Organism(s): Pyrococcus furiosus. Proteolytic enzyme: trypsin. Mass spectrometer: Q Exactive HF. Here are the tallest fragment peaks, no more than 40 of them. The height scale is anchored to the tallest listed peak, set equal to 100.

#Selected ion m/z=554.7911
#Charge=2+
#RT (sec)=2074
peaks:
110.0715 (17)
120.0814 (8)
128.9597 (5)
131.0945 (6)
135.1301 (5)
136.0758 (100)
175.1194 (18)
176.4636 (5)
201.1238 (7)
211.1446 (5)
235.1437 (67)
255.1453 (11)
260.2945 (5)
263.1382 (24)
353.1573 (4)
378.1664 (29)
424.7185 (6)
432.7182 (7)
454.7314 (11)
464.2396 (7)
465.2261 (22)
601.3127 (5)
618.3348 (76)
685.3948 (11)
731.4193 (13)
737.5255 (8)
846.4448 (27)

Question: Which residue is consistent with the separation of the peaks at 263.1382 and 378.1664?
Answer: The gap is 115.0282, which matches aspartate (D), residue mass 115.0269.

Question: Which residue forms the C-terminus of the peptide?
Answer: Arginine (R)

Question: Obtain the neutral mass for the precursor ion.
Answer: Result 1107.568 Da; calc: (m/z − 1.00728) × 2.

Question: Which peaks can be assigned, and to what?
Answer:
175.1194  y1
618.3348  y5
731.4193  y6
846.4448  y7
263.1382  b2
378.1664  b3
601.3127  y5-NH3
235.1437  a2
211.1446  int IP
120.0814  Imm-F
136.0758  Imm-Y

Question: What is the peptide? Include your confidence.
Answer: YVDIPAFQR, very strong

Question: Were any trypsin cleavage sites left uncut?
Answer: None present.

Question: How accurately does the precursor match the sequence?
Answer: Theoretical m/z = 554.7929, thus error = -3.3 ppm.

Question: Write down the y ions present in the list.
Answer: y1, y5, y6 and y7.